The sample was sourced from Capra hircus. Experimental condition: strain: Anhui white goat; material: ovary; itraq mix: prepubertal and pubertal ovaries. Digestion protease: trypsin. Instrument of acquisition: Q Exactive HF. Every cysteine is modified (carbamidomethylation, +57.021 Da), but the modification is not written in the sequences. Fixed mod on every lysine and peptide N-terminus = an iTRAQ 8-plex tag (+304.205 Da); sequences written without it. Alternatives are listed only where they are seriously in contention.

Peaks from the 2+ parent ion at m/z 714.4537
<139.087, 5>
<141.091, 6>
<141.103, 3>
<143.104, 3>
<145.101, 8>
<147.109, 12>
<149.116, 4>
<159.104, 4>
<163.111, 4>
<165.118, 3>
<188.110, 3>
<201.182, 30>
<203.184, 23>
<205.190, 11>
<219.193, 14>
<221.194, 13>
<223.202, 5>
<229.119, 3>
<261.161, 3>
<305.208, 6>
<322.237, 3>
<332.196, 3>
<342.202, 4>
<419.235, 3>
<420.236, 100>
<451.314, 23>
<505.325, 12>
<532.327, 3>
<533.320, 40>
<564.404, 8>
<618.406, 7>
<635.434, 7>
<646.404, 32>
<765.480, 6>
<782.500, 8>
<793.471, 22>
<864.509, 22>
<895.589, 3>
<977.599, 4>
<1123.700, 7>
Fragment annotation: 305.208 = intact tag | 332.196 = int(IFA) | 420.236 = b1+ | 451.314 = y1+ | 505.325 = a2+ | 533.320 = b2+ | 564.404 = y2+ | 618.406 = a3+ | 635.434 = y3+ | 646.404 = b3+ | 765.480 = y4-NH3+ | 782.500 = y4+ | 793.471 = b4+ | 864.509 = b5+ | 895.589 = y5+ | 977.599 = b6+
Rank 1: DIIFAIK [0.95]
Monoisotopic mass: 1426.9009 Da; Share of listed intensity explained: 63%; Bonds covered: 6 of 6; Residues whose order the peaks leave open: none